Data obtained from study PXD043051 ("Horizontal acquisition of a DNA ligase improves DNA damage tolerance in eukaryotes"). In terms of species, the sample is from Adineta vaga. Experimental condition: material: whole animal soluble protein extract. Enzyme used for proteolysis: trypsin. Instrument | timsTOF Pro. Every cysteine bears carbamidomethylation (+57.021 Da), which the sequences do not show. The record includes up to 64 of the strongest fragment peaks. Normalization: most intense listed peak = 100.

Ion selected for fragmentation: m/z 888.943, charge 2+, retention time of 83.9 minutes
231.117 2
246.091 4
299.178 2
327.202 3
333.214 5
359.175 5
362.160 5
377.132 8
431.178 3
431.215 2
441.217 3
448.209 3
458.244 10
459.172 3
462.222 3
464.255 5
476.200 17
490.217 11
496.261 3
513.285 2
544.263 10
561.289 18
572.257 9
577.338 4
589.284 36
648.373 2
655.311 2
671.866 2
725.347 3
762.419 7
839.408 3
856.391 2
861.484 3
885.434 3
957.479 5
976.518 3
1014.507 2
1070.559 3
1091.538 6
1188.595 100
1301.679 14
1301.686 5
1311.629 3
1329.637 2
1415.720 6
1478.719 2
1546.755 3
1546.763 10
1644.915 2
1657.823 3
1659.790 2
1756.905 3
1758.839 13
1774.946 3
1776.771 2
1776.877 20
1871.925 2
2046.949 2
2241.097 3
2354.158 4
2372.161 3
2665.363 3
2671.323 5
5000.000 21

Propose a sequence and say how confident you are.
1) VMMNLPDDVNALMSVK | 99%

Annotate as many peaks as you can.
333.214 → y3
464.255 → y4
577.338 → y5
648.373 → y6
762.419 → y7
861.484 → y8
976.518 → y9
1091.538 → y10
1188.595 → y11
1301.679 → y12
1415.720 → y13
1546.763 → y14
839.408 → y15++
231.117 → b2
362.160 → b3
476.200 → b4
589.284 → b5
1659.790 → y15-H2O
459.172 → b4-NH3
572.257 → b5-NH3
448.209 → a4
561.289 → a5
1776.877 → p
246.091 → int. MN
359.175 → int. MNL
377.132 → int. MMN
490.217 → int. MMNL

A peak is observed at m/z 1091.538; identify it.
Ion: y10. m/z: 1091.538. Corresponds to the last 10 residues (DDVNALMSVK), charge 1+.

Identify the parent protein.
PCI domain-containing protein (EDS130_LOCUS7189, A0A814HGZ4, Adineta ricciae), residues 269 to 284 (not unique: other genes encoding it, 1).

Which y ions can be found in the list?
y3, y4, y5, y6, y7, y8, y9, y10, y11, y12, y13, y14 and y15.